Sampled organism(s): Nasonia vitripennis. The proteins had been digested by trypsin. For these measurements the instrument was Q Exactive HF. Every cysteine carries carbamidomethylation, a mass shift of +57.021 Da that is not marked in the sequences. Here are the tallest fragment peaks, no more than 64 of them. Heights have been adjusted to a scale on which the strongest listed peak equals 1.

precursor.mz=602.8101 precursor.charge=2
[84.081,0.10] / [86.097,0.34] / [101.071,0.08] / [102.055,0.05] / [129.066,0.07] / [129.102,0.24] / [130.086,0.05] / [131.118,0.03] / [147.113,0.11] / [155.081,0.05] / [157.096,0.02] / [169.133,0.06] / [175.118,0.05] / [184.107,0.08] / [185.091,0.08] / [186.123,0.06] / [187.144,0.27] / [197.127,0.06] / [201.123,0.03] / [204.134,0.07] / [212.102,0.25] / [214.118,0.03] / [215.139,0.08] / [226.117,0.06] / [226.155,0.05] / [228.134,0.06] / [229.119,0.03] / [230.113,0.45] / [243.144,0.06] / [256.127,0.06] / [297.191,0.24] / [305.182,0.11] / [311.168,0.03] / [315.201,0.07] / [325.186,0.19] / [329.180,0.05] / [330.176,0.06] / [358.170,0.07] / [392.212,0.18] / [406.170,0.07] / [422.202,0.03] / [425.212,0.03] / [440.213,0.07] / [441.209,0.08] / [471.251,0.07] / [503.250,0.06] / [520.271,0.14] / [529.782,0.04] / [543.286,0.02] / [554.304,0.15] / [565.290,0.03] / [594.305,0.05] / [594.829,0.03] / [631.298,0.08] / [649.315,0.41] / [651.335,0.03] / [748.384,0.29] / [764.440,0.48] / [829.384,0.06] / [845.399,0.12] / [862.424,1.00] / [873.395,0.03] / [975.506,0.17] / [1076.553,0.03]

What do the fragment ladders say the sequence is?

Charge 2+ and m/z 602.8101 put the neutral mass of the precursor at 1203.606 Da.

y ions: C-terminus first, starting mass water plus a proton (19.018):
y1 147.113: +128.095 = K
y2 204.134: +57.021 = G
y3 305.182: +101.048 = T
y4 392.212: +87.030 = S
y5 520.271: +128.059 = Q
y6 649.315: +129.044 = E
y7 748.384: +99.069 = V
y8 862.424: +114.040 = N
y9 975.506: +113.082 = L/I
y10 1076.553: +101.047 = T
MH+ exceeds the last y ion by 128.06, corresponding to a gap that may be Q, or A + G (this step gives no order)

b ladder (N-terminus first), start = proton (1.007):
b(n) 129.066: +128.059 = a gap that may be Q, or A + G (this step gives no order)
b(n) 230.113: +101.047 = T

These steps get as far as {128.059}TLNVEQSTGK, leaving the gaps open. L = Leu or Ile.

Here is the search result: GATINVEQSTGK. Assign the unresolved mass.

GA weighs 128.059, for the gap of 128.059.
Calculated mass 1203.610 Da; observed 1203.606 Da.

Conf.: high, 99%
Marked peaks:
- 84.08: imm(K-NH3)
- 86.10: imm(L/I)
- 101.07: a2
- 102.06: imm(E)
- 129.07: b2
- 129.10: y1-H2O
- 130.09: y1-NH3
- 147.11: y1
- 186.12: y2-H2O
- 187.14: internal-TI-CO
- 197.13: internal-TI-H2O
- 201.12: internal-VE-CO
- 204.13: y2
- 212.10: b3-H2O
- 214.12: internal-NV
- 215.14: internal-TI
- 228.13: internal-IN
- 229.12: internal-VE
- 230.11: b3
- 305.18: y3
- 311.17: internal-TIN-H2O
- 325.19: b4-H2O
- 329.18: internal-TIN
- 392.21: y4
- 440.21: b5-NH3
- 503.25: y5-NH3
- 520.27: y5
- 529.78: y10-H2O++
- 565.29: y11-H2O++
- 631.30: y6-H2O
- 649.32: y6
- 748.38: y7
- 845.40: y8-NH3
- 862.42: y8
- 975.51: y9
- 1076.55: y10
Probably co-isolated: GPTGQPLPPANR [z=2] - b2 155.08, y1 175.12, b3 256.13, b5 441.21, y5 554.30, y7 764.44